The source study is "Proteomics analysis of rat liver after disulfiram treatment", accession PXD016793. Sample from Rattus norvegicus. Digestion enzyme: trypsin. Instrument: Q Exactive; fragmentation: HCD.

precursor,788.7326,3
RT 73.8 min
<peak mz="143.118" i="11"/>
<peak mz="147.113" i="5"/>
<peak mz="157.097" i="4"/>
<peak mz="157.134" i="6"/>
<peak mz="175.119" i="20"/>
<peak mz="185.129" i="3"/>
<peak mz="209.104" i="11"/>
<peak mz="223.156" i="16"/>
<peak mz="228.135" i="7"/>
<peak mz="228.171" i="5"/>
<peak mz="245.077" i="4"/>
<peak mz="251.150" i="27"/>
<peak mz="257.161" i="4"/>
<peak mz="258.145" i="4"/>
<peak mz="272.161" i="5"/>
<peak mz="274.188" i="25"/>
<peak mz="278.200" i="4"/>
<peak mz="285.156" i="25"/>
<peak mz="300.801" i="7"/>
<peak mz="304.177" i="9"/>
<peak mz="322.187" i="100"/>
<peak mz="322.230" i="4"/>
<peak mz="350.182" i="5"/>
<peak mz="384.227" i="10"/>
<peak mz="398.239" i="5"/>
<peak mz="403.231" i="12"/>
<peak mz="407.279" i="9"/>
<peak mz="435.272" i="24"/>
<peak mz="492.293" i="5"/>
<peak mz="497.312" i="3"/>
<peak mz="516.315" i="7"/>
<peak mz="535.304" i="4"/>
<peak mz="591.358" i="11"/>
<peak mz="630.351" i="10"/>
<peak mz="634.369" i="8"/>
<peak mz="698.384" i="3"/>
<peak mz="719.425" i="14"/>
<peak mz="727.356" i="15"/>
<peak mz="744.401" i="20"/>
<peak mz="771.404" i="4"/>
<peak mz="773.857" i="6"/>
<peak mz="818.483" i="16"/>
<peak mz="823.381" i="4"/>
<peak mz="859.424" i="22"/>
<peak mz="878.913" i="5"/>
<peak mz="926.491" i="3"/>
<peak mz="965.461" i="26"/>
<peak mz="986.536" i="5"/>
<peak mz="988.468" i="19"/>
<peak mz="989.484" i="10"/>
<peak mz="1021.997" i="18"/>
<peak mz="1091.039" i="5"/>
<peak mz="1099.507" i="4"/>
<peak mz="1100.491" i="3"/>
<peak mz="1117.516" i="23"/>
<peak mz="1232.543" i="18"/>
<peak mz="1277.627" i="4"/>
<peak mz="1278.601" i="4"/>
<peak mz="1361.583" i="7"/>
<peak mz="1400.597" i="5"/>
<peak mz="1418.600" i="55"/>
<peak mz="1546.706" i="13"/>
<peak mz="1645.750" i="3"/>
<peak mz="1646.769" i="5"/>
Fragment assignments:
175.119  y1
274.188  y2
403.231  y3
516.315  y4
630.351  y5
744.401  y6
859.424  y7
988.468  y8
1117.516  y9
1232.543  y10
1361.583  y11
1418.600  y12
1546.706  y13
773.857  y13++
1645.750  y14
823.381  y14++
965.461  y17++
1021.997  y18++
727.356  y19+++
185.129  b2
322.187  b3
435.272  b4
492.293  b5
591.358  b6
719.425  b7
818.483  b8
257.161  y2-NH3
1099.507  y9-H2O
1100.491  y9-NH3
1400.597  y12-H2O
878.913  y15-NH3++
304.177  b3-H2O
157.134  a2
407.279  a4
157.097  int(GV)
209.104  int(AH)
223.156  int(HL-CO)
228.135  int(VQ)
228.171  int(VK)
245.077  int(ED)
251.150  int(HL)
285.156  int(GVQ)
384.227  int(GVQV)
398.239  int(LGVQ)
Shortlist:
1. LAHLGVQVKGEDEEDNNLEVR	confident
Modifications: none
Chemical formula: C99H162N30O37
Calculated monoisotopic mass: 2363.1717 Da
Explained intensity: 87%
Backbone bonds with an ion: 19 of 20
Neutral mass: 2363.176 Da
Residues whose order the peaks leave open: L1-A2